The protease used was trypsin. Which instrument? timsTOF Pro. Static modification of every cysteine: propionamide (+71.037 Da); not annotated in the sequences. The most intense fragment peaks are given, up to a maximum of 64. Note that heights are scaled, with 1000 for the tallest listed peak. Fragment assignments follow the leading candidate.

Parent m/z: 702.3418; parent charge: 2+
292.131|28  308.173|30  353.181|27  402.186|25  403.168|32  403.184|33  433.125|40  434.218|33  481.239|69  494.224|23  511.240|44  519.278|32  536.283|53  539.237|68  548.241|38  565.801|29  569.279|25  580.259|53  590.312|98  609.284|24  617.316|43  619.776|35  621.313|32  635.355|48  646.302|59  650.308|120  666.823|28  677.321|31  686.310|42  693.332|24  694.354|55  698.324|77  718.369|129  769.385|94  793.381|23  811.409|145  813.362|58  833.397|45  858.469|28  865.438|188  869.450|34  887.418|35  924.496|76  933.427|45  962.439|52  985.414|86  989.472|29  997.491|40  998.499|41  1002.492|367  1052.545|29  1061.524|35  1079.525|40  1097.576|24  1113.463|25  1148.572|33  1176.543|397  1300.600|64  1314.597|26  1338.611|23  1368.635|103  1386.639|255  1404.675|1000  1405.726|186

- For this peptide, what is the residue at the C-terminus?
  That is arginine (R).

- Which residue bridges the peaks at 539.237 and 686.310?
  With a residue mass of 147.068, phenylalanine (F) matches the gap of 147.073.

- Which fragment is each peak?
  m/z 402.186: b3
m/z 519.278: y4
m/z 539.237: b4
m/z 580.259: y9-17(2+)
m/z 590.312: y5
m/z 686.310: b5
m/z 693.332: p-18(2+)
m/z 718.369: y6
m/z 865.438: y7
m/z 998.499: b8
m/z 1002.492: y8
m/z 1176.543: y9

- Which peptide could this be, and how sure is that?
    NLCHFQALGCR, 99%

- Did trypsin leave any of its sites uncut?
  The peptide contains none.